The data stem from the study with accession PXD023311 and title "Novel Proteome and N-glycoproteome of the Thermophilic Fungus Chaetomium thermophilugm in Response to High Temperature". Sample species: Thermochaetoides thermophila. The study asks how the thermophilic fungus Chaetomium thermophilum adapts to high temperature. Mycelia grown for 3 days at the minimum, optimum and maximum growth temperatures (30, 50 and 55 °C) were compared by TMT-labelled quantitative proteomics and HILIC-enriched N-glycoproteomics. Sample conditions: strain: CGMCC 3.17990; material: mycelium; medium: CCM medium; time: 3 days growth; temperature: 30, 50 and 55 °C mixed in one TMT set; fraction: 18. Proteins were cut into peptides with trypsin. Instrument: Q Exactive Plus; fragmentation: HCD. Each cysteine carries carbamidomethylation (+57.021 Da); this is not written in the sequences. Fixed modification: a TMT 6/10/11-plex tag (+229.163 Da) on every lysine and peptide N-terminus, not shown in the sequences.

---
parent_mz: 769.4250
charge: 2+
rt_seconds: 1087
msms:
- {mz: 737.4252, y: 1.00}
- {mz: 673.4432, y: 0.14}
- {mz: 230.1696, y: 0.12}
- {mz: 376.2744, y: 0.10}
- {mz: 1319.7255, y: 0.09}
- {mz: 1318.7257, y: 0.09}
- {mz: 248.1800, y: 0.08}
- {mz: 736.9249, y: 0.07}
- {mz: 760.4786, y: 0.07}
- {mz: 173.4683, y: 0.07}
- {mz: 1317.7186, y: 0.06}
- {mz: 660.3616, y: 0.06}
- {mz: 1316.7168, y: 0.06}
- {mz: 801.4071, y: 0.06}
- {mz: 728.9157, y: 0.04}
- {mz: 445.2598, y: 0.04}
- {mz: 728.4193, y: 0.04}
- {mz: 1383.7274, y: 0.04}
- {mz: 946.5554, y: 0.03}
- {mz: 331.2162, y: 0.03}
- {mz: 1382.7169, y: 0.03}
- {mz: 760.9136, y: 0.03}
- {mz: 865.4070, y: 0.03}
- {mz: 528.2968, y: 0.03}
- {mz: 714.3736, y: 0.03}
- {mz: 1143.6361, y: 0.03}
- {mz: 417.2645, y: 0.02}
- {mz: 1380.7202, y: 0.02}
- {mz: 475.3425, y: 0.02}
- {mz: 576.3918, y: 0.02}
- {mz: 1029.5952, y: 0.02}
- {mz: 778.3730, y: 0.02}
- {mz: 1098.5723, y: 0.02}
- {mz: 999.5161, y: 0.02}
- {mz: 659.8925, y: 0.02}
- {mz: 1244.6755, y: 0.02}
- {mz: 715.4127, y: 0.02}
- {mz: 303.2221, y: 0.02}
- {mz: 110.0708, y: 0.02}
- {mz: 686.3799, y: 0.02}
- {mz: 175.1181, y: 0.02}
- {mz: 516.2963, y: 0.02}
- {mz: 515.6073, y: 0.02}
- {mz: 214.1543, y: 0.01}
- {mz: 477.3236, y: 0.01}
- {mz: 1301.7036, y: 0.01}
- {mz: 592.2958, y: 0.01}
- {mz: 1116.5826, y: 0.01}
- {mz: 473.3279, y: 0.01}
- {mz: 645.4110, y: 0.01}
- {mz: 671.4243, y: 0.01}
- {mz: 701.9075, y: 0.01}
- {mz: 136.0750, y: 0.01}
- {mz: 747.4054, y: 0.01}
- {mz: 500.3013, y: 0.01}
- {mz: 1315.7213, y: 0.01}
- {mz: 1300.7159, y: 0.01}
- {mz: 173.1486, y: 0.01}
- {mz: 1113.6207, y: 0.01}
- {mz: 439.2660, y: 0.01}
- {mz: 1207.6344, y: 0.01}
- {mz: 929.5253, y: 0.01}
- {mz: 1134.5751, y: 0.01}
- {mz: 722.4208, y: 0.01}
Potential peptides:
* TNM(+15.99)WSPTVK: almost certain
Modifications: oxidation on M3
Theoretical neutral mass: 1536.8376 Da
Mass error: -1.4 ppm
Share of listed intensity explained: 63%
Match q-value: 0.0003
Taxon: Chaetomium thermophilum
Neutral mass: 1536.835 Da
Residues whose order the peaks leave open: none
Marked peaks:
- y1 +K, 376.2744
- y2 +V, 475.3425
- y3 +T, 576.3918
- y4 +P, 673.4432
- y5 +S, 760.4786
- y6 +W, 946.5554
- y8 +NM(+15.99), 1207.6344
- b1 +T, 331.2162
- b2 +N, 445.2598
- b3 +M(+15.99), 592.2958
- b4 +W, 778.3730
- b5 +S, 865.4070
- y6-NH3, 929.5253
- y7-CH4SO, 1029.5952
- y8-CH4SO, 1143.6361
- b3-CH4SO, 528.2968
- b4-CH4SO, 714.3736
- b5-CH4SO, 801.4071
- b8-CH4SO, 1098.5723
- a1, 303.2221
- a2, 417.2645
- precursor-CH4SO++, 737.4252
- precursor-NH3++, 760.9136
- tag ion, 230.1696